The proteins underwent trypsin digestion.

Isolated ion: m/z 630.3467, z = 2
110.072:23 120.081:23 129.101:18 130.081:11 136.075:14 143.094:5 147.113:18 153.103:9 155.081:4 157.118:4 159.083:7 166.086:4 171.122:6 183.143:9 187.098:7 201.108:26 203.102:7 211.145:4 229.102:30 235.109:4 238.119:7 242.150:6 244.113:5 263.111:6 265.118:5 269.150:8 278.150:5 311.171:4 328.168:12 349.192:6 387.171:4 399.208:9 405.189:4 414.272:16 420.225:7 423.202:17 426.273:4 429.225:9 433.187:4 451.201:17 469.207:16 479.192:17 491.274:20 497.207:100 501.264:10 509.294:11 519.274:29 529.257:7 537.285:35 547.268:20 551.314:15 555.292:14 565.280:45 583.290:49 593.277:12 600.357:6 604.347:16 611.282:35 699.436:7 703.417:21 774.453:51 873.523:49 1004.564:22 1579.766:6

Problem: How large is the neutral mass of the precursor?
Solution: 1258.679 Da. Working: subtract the proton mass 1.00728 from the m/z, then multiply by 2.

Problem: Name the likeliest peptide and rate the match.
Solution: {"ASPMVAVLAAAMK": "near certain, 99%"}

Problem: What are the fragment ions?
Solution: 129.101: y1-H2O, 147.113: y1, 238.119: b3-H2O, 278.150: y2, 328.168: internal PMV, 349.192: y3, 387.171: b4, 399.208: internal PMVA, 420.225: y4, 491.274: y5, 551.314: y11 2+, 604.347: y6, 703.417: y7, 774.453: y8, 873.523: y9, 1004.564: y10

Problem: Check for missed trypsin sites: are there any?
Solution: Count: 0.

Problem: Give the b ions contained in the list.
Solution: b4.

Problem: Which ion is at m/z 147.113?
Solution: You are looking at y1 at m/z 147.113, which corresponds to the last residue (K), charge 1+.

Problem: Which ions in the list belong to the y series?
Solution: y1, y2, y3, y4, y5, y6, y7, y8, y9, y10 and y11.